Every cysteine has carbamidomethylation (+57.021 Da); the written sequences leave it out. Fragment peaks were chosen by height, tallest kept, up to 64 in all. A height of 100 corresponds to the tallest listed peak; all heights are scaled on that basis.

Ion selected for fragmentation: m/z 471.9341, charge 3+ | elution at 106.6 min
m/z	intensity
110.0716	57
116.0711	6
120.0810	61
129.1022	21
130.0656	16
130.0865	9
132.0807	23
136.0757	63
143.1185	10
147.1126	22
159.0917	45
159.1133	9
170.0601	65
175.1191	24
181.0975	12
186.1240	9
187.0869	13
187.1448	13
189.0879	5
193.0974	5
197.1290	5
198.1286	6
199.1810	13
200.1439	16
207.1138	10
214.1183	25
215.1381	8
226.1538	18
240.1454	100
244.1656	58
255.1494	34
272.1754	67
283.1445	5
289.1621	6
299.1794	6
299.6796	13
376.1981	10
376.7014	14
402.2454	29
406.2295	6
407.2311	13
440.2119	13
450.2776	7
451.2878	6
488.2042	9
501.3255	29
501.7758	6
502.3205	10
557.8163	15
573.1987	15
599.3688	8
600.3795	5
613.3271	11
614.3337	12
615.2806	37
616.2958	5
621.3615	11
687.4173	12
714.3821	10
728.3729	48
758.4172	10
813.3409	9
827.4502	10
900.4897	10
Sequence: WILTAAHTLYPK, moderate, 70% or WILTAAHTIYPK, very low, 30%
The I/L forms fit the peaks equally well.
Matched peaks for the leading candidate:
- y1, 147.1126
- y2, 244.1656
- y3, 407.2311
- y5, 621.3615
- y6, 758.4172
- y8, 900.4897
- y10²⁺, 557.8163
- y1-H2O, 129.1022
- y1-NH3, 130.0865
- y2-H2O, 226.1538
- y7-H2O²⁺, 406.2295
- a2, 272.1754
- immonium H, 110.0716
- immonium Y, 136.0757
- immonium W, 159.0917

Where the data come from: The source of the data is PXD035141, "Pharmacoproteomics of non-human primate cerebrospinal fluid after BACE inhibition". The biological material was derived from Macaca mulatta. Conditions of this sample: material: cerebrospinal fluid. The proteins underwent trypsin digestion. Tandem mass spectra were obtained on Q Exactive by means of HCD fragmentation.